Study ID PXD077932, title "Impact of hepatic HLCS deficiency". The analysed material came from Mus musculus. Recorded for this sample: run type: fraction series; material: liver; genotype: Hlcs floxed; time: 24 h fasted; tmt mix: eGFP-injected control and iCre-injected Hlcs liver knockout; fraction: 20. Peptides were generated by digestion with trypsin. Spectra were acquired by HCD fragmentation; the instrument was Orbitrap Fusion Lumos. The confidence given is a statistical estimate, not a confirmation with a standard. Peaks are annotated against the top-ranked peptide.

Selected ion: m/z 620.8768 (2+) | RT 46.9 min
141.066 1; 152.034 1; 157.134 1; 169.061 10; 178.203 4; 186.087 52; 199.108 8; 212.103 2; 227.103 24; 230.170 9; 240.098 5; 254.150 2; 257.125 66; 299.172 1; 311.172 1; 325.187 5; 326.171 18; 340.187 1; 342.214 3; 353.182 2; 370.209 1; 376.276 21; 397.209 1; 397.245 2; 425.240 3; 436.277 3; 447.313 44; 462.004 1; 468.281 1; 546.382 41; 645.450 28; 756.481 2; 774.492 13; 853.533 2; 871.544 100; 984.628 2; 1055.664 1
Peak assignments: 376.276 y1 +K[TMT6plex], 447.313 y2 +A, 546.382 y3 +V, 645.450 y4 +V, 774.492 y5 +E, 871.544 y6 +P, 436.277 y6^2+, 984.628 y7 +L, 1055.664 y8 +A, 186.087 b2 +GQ, 257.125 b3 +A, 370.209 b4 +L, 756.481 y5-H2O, 853.533 y6-H2O, 169.061 b2-NH3, 240.098 b3-NH3, 353.182 b4-NH3, 342.214 a4, 199.108 internal PE-CO, 227.103 internal PE, 326.171 internal PEV, 340.187 internal LPE, 425.240 internal PEVV, 230.170 tag ion
Candidates, best first:
1. GQALPEVVAK[TMT6plex] [almost certain, 99%]
Mods: a TMT 6/10/11-plex tag on K10 | Formula: C53[13C]4H98N13[15N]O16 | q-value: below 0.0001 | Organism: Mus musculus